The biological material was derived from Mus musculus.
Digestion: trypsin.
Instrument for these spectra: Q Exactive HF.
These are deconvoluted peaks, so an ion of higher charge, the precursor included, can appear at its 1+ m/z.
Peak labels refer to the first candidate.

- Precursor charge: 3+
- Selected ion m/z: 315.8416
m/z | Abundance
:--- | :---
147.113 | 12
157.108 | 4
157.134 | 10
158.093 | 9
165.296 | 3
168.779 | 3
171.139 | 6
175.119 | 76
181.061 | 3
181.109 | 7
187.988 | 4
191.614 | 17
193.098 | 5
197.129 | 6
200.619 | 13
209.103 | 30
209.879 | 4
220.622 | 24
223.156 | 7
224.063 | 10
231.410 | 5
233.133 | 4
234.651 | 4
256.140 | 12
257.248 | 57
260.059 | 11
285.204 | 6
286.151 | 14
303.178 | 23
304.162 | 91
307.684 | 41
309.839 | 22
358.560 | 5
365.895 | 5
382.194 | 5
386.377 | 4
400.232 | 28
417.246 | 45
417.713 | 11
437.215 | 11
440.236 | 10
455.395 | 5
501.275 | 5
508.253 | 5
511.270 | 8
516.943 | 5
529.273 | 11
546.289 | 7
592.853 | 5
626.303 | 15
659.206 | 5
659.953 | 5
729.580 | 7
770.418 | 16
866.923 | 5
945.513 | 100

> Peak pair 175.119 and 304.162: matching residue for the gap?
The observed gap, 129.043, agrees with the residue mass of glutamate (E), 129.043.

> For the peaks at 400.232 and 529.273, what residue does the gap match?
That is a gap of 129.041, so it matches glutamate (E) (residue mass 129.043).

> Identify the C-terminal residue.
Residue: arginine (R).

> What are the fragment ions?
{"y1": 175.119, "y2": 304.162, "y3": 417.246, "y4": 546.289, "b2": 285.204, "b3": 400.232, "b3 2+": 200.619, "b4": 529.273, "y1-H2O": 157.108, "y1-NH3": 158.093, "y2-H2O": 286.151, "b3-H2O 2+": 191.614, "a4": 501.275, "parent-H2O 3+": 309.839, "parent": 945.513}

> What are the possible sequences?
RKDEIER
Chance of being right: 99%
Also possible: none

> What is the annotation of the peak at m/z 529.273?
m/z 529.273 represents b4, namely the first 4 residues (RKDE), charge 1+.

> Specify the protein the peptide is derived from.
Arginine and glutamate-rich protein 1 (Arglu1, Q3UL36), residues 147 to 153.

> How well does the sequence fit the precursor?
The calculated m/z equals 315.8419; accordingly, the error equals -1.0 ppm.

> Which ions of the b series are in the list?
b2, b3 and b4.